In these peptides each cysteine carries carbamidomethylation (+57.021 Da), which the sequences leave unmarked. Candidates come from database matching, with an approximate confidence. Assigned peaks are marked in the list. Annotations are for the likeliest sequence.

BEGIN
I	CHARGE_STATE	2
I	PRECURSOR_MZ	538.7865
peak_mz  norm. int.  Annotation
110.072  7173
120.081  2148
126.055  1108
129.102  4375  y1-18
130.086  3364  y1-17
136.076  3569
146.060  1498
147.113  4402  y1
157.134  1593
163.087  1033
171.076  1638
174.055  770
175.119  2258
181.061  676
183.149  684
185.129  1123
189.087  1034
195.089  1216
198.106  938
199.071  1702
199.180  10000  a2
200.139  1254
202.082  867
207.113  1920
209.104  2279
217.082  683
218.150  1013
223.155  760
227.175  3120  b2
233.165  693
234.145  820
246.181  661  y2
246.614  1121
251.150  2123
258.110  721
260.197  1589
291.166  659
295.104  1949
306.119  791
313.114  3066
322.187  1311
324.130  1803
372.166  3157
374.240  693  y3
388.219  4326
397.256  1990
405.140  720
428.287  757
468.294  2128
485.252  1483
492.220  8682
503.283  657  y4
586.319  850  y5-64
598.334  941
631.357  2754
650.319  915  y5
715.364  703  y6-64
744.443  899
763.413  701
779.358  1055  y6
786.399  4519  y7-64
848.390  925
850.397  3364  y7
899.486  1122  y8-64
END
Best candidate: LLAEM[+15.9949]EQVK (confident)
Mods: oxidation on M5
Chemical formula: C46H81N11O16S
Calculated monoisotopic mass: 1075.5583 Da
Mass error: +0.1 ppm
Explained intensity: 32%
Observed mass: 1075.558 Da

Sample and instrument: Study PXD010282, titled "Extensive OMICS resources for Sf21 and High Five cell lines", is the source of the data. The study's record names Spodoptera frugiperda and Trichoplusia ni. Sample details: strain: Sf21; material: cells; extract: tryptic peptides, high pH reversed-phase prefractionated; method: MaxQuant Andromeda peak list, HCD FTMS. Peptides were produced with trypsin as the protease. The peak lists were processed by MaxQuant, which moves fragments of known charge to their 1+ m/z.